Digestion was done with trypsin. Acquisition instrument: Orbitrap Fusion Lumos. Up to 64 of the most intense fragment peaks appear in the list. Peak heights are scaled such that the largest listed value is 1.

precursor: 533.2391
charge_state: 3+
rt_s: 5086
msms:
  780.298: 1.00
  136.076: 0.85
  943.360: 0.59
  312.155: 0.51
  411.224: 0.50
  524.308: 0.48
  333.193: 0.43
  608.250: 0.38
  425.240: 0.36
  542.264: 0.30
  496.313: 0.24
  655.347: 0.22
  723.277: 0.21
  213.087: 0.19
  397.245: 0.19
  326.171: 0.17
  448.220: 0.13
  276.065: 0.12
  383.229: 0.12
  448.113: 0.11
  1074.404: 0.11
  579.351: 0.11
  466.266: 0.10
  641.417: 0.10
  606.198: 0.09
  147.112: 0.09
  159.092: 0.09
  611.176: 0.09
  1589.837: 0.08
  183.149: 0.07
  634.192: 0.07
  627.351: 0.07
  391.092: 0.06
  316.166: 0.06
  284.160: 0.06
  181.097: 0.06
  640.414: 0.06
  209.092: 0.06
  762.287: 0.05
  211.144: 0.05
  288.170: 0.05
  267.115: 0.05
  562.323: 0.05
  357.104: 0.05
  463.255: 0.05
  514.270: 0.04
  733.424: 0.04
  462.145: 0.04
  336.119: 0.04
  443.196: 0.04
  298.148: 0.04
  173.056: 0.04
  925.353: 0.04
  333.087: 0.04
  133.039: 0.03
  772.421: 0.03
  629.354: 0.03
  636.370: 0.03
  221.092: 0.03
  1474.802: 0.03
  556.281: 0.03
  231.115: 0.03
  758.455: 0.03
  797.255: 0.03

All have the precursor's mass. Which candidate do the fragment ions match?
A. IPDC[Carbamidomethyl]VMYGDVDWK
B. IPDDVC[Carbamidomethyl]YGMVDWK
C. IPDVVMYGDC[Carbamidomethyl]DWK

C; IPDVVMYGDC[Carbamidomethyl]DWK.

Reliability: probable, 95%
What each peak is: {"136.076": "immonium Y", "147.112": "y(1)", "159.092": "immonium W", "173.056": "GD internal", "183.149": "a(2)", "211.144": "b(2)", "213.087": "PD internal", "221.092": "YG internal", "231.115": "VM internal", "276.065": "DC[Carbamidomethyl] internal", "312.155": "PDV internal", "316.166": "y(2)-NH3", "326.171": "b(3)", "333.087": "GDC[Carbamidomethyl] internal", "333.193": "y(2)", "336.119": "YGD internal", "391.092": "DC[Carbamidomethyl]D internal", "397.245": "a(4)", "411.224": "PDVV internal", "425.240": "b(4)", "448.113": "GDC[Carbamidomethyl]D internal", "448.220": "y(3)", "462.145": "C[Carbamidomethyl]DW internal", "496.313": "a(5)", "524.308": "b(5)", "542.264": "PDVVM internal", "608.250": "y(4)", "627.351": "a(6)", "655.347": "b(6)", "723.277": "y(5)", "762.287": "y(6)-H2O", "780.298": "y(6)", "925.353": "y(7)-H2O", "943.360": "y(7)", "1074.404": "y(8)"}